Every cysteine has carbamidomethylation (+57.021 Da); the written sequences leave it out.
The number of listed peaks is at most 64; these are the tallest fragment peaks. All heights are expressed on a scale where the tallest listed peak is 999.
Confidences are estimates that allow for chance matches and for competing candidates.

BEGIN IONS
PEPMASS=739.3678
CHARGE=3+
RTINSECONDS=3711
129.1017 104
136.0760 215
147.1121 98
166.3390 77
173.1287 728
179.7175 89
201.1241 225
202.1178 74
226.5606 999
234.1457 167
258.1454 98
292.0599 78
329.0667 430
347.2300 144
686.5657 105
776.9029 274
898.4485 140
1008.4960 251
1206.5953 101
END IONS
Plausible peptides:
#1 SLGYNEPPRTYGEIYELSK - 0.90
Elemental formula: C100H150N24O33; Calculated monoisotopic mass: 2215.0797 Da; Mass error: +0.8 ppm; Bonds covered: 7 of 18; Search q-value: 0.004; Stretches of unproven order: S1-L2, N5-E6, P7-E16
Annotated peaks: 173.1287 a2+ | 776.9029 y13++ | 1008.4960 y17++ | 201.1241 b2+ | 136.0760 immonium Y | 234.1457 y2+ | 347.2300 y3+ | 898.4485 y15++ | 129.1017 y1-H2O+ | 258.1454 b3+ | 147.1121 y1+

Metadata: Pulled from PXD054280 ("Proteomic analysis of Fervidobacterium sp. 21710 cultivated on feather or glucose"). The sample: organism: Fervidobacterium sp; strain: DSM 21710; genome: CP126500. Proteins were subjected to digestion with trypsin. Run on Orbitrap Exploris 480.